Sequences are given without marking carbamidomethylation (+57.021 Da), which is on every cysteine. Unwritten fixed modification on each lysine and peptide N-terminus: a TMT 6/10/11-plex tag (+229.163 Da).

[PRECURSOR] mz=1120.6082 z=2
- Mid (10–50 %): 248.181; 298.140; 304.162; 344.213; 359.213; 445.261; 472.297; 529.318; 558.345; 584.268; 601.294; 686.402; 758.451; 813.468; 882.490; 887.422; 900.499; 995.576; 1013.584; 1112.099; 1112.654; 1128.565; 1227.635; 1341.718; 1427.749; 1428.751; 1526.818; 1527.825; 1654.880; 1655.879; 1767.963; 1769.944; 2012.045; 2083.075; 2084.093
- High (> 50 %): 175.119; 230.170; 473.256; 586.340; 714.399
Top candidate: NELQVSIVGALGQTPAEER
Match probability: 99%
Modifications: only the fixed ones
Formula: C93[13C]4H163N26[15N]O33
Bond coverage: 12 of 18
Precursor neutral mass: 2239.202 Da
Order not shown by the fragments: G9-L11, G12-T14, P15-E17
Explained peaks: 175.12 -> y1, 230.17 -> whole tag, 298.14 -> internal PAE, 304.16 -> y2, 344.21 -> b1, 445.26 -> a2, 473.26 -> b2, 558.35 -> a3, 584.27 -> y5-NH3, 586.34 -> b3, 601.29 -> y5, 686.40 -> a4, 714.40 -> b4, 813.47 -> b5, 882.49 -> b6-H2O, 887.42 -> y8, 900.50 -> b6, 995.58 -> b7-H2O, 1013.58 -> b7, 1112.10 -> precursor-NH3 2+, 1112.65 -> b8, 1128.57 -> y11, 1227.64 -> y12, 1427.75 -> y14, 1428.75 -> y14 13C, 1526.82 -> y15, 1527.83 -> y15 13C, 1654.88 -> y16, 1655.88 -> y16 13C, 1767.96 -> y17

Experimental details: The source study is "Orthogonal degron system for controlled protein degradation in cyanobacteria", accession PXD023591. Biological source: Synechococcus elongatus PCC 7942 = FACHB-805. Sample details: strain: PCC 7942; method: TMT labelling, nanoLC-MS/MS Q Exactive HF-X, HCD DDA; mixed conditions: uninduced, 2 h induced, 4 h induced degron system (3 replicates each). Proteolysis: trypsin.